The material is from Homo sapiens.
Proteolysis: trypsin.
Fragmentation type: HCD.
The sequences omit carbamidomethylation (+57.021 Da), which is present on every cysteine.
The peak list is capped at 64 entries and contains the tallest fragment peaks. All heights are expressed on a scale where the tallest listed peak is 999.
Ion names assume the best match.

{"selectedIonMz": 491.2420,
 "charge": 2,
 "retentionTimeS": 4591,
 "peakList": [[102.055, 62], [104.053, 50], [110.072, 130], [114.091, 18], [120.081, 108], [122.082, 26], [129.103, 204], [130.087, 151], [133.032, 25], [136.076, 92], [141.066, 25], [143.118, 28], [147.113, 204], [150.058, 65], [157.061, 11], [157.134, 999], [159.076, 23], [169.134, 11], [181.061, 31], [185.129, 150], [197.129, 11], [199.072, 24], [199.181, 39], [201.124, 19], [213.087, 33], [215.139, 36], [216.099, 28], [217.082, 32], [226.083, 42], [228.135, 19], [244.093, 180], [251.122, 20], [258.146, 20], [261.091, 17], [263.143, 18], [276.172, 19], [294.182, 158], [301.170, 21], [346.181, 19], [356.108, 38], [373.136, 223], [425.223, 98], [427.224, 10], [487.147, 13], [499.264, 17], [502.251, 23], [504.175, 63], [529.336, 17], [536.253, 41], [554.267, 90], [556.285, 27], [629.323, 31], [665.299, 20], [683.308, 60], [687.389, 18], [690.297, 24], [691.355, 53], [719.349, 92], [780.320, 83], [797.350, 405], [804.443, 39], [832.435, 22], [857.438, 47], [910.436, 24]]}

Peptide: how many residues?
Residues: 8.

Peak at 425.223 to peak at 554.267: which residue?
Gap: 129.044 | Match: glutamate (E) | Residue mass: 129.043

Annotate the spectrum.
imm. E (102.055), imm. M (104.053), imm. F (120.081), y1-H2O (129.103), y1-NH3 (130.087), y1 (147.113), a2 (157.134), b2 (185.129), internal NQ[Deamidated]-CO (216.099), internal IN (228.135), internal NQ[Deamidated] (244.093), internal EM (261.091), y2-H2O (276.172), y2 (294.182), internal NQ[Deamidated]E (373.136), y3 (425.223), internal NQ[Deamidated]EM (504.175), y4-H2O (536.253), y4 (554.267), y5-H2O (665.299), y5 (683.308), y6-NH3 (780.320), y6 (797.350), y7 (910.436)

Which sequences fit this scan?
AINQ[Deamidated]EMFK
How sure: 98%
Not ruled out: nothing close

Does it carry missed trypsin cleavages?
Missed cleavages: none.

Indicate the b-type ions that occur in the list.
b2.